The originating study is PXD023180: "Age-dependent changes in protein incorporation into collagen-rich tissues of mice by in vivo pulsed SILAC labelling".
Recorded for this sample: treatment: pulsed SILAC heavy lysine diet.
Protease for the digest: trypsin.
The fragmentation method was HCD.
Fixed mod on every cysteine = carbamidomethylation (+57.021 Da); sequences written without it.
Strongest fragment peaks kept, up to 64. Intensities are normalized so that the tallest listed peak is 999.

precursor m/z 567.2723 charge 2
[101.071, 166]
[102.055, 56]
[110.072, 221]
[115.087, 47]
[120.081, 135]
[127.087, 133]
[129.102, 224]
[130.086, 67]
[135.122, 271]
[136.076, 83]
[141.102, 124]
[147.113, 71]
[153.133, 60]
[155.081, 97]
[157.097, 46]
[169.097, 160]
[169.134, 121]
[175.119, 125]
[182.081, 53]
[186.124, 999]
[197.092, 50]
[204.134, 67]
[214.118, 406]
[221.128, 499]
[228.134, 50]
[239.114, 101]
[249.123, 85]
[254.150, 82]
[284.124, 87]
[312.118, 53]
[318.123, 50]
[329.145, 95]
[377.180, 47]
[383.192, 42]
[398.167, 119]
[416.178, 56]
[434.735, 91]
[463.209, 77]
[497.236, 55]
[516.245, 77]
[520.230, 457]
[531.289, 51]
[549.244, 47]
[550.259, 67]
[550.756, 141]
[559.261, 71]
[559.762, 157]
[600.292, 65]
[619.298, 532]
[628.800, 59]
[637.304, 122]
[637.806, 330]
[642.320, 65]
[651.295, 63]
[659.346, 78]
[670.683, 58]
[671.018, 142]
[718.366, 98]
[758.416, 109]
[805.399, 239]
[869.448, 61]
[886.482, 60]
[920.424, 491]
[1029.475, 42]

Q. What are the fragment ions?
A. {"175.12": "y1", "463.21": "y4", "520.23": "y5", "619.30": "y6", "718.37": "y7", "805.40": "y8", "920.42": "y9", "214.12": "b2", "329.15": "b3", "416.18": "b4", "318.12": "y2-NH3", "197.09": "b2-NH3", "312.12": "b3-NH3", "398.17": "b4-H2O", "497.24": "b5-H2O", "186.12": "a2", "129.10": "internal-VG-CO", "157.10": "internal-VG"}

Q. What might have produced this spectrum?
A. NVDSVVGGACR
Reliability: almost certain

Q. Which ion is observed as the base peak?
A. m/z 186.124 = a2; the first 2 residues (NV), charge 1+, minus CO.

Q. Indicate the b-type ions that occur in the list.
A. b2, b3 and b4.

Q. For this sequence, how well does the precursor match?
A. We calculate m/z 567.2720, so the error is +0.5 ppm.